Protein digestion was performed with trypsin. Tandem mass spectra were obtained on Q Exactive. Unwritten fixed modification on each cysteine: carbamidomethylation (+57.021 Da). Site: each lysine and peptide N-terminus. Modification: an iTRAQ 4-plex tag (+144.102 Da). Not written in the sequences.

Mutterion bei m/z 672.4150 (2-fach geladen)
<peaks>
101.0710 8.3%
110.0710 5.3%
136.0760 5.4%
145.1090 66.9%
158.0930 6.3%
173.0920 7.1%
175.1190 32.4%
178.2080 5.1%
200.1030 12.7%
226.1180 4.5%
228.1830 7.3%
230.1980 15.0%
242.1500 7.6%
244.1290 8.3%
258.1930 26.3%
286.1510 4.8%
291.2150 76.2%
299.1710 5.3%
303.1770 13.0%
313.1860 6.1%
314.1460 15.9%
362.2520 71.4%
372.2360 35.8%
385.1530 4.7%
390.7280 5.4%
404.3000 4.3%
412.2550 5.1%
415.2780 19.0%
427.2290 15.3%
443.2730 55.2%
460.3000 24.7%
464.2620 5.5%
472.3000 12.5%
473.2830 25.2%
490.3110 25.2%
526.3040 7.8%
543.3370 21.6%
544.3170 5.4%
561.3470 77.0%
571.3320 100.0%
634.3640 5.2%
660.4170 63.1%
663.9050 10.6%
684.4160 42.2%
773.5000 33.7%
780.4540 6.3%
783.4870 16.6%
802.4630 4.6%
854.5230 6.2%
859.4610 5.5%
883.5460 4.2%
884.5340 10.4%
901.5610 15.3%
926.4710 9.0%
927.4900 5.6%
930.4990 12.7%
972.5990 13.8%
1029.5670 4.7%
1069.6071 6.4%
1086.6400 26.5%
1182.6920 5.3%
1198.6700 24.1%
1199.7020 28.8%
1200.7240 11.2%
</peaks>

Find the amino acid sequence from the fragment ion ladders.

The precursor m/z of 672.4150 at charge 2+ translates to a neutral mass of 1342.815 Da.

We read the y series from the C-terminus, starting from water plus a proton (19.018):
y1 291.2150: +272.1972 = K(+144.10)
y2 362.2520: +71.0370 = A
y3 490.3110: +128.0590 = Q
y4 561.3470: +71.0360 = A
y5 660.4170: +99.0700 = V
y6 773.5000: +113.0830 = L/I
y7 901.5610: +128.0610 = Q
y8 972.5990: +71.0380 = A
y9 1086.6400: +114.0410 = N
Final y -> MH+: 257.18 = L/I with the terminal +144.10

b-ion series, N-terminus onward, starting at 1.007 (a proton):
b1 258.1930: +257.1857 = L/I with the terminal +144.10
b2 372.2360: +114.0430 = N
b3 443.2730: +71.0370 = A
b4 571.3320: +128.0590 = Q
b5 684.4160: +113.0840 = L/I
b6 783.4870: +99.0710 = V
b7 854.5230: +71.0360 = A
How far from the last b ion to MH+ minus water? 471.29 = a gap, left open

Sequence matched: INAQIVAQAK (theoretical mass 1342.818 Da). The steps do not tell L from I, so the letters chosen there are not shown by the ladders.

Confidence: 99%
Matched peaks: imm Q (101.07); tag ion (145.11); internal-AQ (200.10); a1 (230.20); internal-QI (242.15); b1 (258.19); y1 (291.22); internal-VAQ (299.17); internal-AQI (313.19); internal-NAQ (314.15); y2 (362.25); b2 (372.24); internal-AQIV (412.26); a3 (415.28); internal-NAQI (427.23); b3 (443.27); y3-18 (472.30); y3-17 (473.28); y3 (490.31); y4-18 (543.34); y4-17 (544.32); y4 (561.35); b4 (571.33); y5 (660.42); precursor-17(2+) (663.91); b5 (684.42); y6 (773.50); b6 (783.49); b7 (854.52); y7-17 (884.53); y7 (901.56); y8 (972.60); y9-17 (1069.61); y9 (1086.64)